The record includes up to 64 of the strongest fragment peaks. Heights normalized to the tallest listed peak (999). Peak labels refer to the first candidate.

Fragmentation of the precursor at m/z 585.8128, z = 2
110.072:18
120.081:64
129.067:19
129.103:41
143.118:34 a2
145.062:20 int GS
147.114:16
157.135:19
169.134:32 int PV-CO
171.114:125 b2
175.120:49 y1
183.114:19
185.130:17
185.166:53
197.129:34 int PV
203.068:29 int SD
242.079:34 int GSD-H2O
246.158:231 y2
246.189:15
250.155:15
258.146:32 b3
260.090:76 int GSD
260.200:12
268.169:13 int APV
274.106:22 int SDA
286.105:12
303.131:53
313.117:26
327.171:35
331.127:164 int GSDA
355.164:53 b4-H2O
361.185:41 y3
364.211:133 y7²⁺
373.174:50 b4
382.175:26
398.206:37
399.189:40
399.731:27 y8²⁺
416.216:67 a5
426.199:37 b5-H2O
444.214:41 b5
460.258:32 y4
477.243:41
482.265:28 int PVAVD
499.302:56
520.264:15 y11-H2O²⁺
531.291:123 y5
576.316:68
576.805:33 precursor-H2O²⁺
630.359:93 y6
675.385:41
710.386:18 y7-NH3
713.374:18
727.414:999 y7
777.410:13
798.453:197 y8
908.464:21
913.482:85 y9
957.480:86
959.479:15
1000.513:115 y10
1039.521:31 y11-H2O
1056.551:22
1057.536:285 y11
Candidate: IGSDAPVAVDAR (0.99)
Modifications: none
Calculated mass: 1169.6041 Da
Mass error: +6.0 ppm
Explained intensity: 79%
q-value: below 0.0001
Protein: Fis family transcriptional regulator (C3Y92_12350, A0A4P6HPF9)
Stretches of unproven order: none

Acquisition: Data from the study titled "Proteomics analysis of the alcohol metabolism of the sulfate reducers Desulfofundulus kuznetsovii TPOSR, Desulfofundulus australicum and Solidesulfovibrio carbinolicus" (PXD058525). Sample conditions: material: cells; genotype: wild type; treatment: electron donor: ethanol; dose: 20 mM; medium: sulfate basal medium with cobalt and vitamin B12; time: mid-exponential phase. Protein digestion was performed with trypsin. Acquisition details: instrument Orbitrap Exploris 480, fragmentation HCD.